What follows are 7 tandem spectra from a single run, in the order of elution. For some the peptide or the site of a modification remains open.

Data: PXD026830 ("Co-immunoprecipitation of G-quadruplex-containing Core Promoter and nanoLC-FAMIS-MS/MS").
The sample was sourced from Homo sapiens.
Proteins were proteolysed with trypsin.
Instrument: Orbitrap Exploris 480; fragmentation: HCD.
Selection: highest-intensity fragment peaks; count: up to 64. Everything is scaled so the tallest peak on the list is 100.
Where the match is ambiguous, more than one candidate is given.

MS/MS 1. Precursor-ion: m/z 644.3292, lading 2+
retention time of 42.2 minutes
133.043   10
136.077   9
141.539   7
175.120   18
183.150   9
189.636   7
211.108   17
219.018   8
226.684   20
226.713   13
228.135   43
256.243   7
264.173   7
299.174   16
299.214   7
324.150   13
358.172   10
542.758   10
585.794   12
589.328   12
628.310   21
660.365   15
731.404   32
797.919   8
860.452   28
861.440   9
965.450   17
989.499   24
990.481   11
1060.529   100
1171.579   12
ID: VQAEEAAAEITR, probability 99%
Mods: none | Error: -2.2 ppm | Intensity explained: 62% | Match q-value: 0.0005 | Species: Homo sapiens | Peptide ends: one end was not made by the enzyme
Explained peaks:
y1 175.120
b2-NH3 211.108
b2 228.135
b3 299.174
y11-H2O++ 585.794
y5 589.328
y6 660.365
y7 731.404
y8 860.452
y9 989.499
y10 1060.529
y11-NH3 1171.579

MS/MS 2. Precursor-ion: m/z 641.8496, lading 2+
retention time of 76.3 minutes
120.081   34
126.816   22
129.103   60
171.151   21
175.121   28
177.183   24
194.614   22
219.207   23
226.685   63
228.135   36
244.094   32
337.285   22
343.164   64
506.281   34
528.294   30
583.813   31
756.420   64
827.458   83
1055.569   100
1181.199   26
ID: VQDLALHMSLR, probability 99%
Mods: none | Error: -1.3 ppm | Intensity explained: 61% | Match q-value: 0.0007 | Species: Homo sapiens | Peptide ends: one end was not made by the enzyme
Explained peaks:
y1 175.121
b2 228.135
internal QD 244.094
b3 343.164
y4 506.281
y9++ 528.294
y10-NH3++ 583.813
y6 756.420
y7 827.458
y9 1055.569

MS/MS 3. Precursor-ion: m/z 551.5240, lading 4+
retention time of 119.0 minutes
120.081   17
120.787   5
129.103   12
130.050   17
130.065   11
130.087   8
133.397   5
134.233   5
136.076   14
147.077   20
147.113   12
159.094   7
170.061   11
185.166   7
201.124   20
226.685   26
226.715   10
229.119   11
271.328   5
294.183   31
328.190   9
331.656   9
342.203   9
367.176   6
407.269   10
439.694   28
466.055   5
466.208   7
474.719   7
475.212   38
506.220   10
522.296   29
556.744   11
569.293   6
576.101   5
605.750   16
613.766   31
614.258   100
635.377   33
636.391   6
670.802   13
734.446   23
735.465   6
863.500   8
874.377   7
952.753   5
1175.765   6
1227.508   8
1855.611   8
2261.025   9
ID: N[Deamidated]THATTHNAYDLEVIDIFK, probability 50%; or NTHATTHN[Deamidated]AYDLEVIDIFK, probability 40%
The fragments leave the site open.
Species: Homo sapiens
Explained peaks, taking the likeliest candidate:
imm(F) 120.081
y1-H2O 129.103
y1-NH3 130.087
imm(Y) 136.076
y1 147.113
internal DL-CO 201.124
internal DL 229.119
y2 294.183
internal VID 328.190
internal LEV 342.203
y3 407.269
b8++ 439.694
b9-H2O++ 466.208
b9++ 475.212
y4 522.296
b10++ 556.744
b11-NH3++ 605.750
b11++ 614.258
y5 635.377
b12++ 670.802
y6 734.446
y7 863.500
b11 1227.508

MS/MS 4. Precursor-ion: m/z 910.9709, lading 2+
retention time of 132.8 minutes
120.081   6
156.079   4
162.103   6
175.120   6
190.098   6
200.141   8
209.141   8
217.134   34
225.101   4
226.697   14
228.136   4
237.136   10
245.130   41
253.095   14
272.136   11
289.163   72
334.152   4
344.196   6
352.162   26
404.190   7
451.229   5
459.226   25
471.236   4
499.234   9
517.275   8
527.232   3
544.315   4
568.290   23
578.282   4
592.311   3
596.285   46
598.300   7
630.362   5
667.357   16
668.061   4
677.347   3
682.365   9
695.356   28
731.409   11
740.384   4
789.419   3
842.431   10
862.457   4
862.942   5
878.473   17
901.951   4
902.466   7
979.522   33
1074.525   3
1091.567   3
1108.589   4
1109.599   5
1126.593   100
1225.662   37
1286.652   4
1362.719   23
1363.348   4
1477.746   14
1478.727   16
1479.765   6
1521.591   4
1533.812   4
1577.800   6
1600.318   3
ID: PFVDHVFTFTILDNR, probability 99%
Mods: none | Error: +0.8 ppm | Intensity explained: 80% | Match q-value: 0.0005 | Species: Homo sapiens | Peptide ends: one end was not made by the enzyme
Explained peaks:
imm(F) 120.081
y1 175.120
internal HV-CO 209.141
a2 217.134
internal DH-CO 225.101
internal HV 237.136
b2 245.130
internal DH 253.095
y2-NH3 272.136
y2 289.163
b3 344.196
internal VDH 352.162
y3 404.190
internal VDHV 451.229
b4 459.226
internal FVDH 499.234
y4 517.275
a5 568.290
b5 596.285
y5 630.362
a6 667.357
b6-H2O 677.347
b6 695.356
y6 731.409
y7 878.473
parent-NH3++ 902.466
y8 979.522
y9-H2O 1108.589
y9-H2O iso1 1109.599
y9 1126.593
y10 1225.662
b11-H2O 1286.652
y11 1362.719
y12 1477.746

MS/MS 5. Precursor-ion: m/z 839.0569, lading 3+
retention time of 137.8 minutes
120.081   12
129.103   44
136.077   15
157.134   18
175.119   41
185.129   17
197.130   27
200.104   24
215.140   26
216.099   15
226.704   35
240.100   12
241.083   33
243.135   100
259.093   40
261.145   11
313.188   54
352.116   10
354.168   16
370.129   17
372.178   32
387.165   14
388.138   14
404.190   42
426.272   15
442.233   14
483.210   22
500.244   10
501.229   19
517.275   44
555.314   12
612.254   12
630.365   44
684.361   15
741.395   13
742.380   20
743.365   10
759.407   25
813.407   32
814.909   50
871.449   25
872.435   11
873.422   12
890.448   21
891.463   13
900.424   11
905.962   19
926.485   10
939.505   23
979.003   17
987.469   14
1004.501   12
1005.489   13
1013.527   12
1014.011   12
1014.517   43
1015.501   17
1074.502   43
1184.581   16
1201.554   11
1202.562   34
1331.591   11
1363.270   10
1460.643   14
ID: IAQLEEELEEEQSN[Ammonia-loss]MELLNDR, probability 75%
Explained peaks:
a2 157.134
y1 175.119
b2 185.129
internal AQ 200.104
internal LE-CO 215.140
internal QS 216.099
internal EE-H2O 241.083
internal LE 243.135
internal EE 259.093
b3 313.188
internal LEE-H2O 354.168
internal EEE-H2O 370.129
internal LEE 372.178
y3-NH3 387.165
internal EEE 388.138
y3 404.190
b4 426.272
internal AQLE 442.233
y4-NH3 500.244
y4 517.275
b5 555.314
y5 630.365
b6 684.361
y6-H2O 741.395
y6-NH3 742.380
y6 759.407
b7 813.407
y7-H2O 872.435
y7-NH3 873.422
y7 890.448
b8 926.485
y8 987.469
y9 1074.502
b10 1184.581
y20++ 1201.554
y10 1202.562
y11 1331.591
y12 1460.643

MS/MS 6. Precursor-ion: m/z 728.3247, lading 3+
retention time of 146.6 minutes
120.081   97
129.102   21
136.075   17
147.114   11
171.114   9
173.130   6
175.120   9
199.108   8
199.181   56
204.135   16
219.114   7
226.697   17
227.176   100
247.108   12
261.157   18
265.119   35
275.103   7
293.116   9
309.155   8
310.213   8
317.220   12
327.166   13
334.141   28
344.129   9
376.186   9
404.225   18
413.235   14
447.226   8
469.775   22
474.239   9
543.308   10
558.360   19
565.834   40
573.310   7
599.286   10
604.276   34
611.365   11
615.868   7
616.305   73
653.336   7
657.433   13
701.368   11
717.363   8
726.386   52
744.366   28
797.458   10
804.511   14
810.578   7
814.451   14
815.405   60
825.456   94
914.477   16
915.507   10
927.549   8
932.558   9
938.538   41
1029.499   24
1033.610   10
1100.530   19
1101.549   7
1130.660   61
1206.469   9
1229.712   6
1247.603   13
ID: EYFGGFGEVESIELPMDNK with a sodium ion in place of a proton (+21.982 Da) (unlocalised), probability 40%
Explained peaks:
imm(F) 120.081
y1-H2O 129.102
imm(Y) 136.075
y1 147.114
y2 261.157
a2 265.119
b2-H2O 275.103
b2 293.116
internal FGE 334.141
internal PMD 344.129
y3 376.186
y10++ 599.286
y5 604.276
y6 717.363
y9-NH3 1029.499
b11-H2O 1206.469

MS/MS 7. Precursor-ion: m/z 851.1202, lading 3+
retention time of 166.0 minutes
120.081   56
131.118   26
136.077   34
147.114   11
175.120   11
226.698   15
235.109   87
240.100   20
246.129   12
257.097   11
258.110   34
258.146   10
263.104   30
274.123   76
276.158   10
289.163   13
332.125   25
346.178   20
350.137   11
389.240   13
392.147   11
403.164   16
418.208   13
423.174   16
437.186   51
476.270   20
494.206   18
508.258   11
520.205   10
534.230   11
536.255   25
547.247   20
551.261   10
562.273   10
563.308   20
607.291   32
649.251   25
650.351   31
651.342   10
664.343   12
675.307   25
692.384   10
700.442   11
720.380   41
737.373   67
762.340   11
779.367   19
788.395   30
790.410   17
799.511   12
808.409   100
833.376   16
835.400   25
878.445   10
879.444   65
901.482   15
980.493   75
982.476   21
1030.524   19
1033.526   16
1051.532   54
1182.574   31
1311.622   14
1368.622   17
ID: ERESALSLASTGGYTDIVGLLLER at M+1, probability 55%
Explained peaks:
imm(Y) 136.077
y1 175.120
y6 700.442
y7 799.511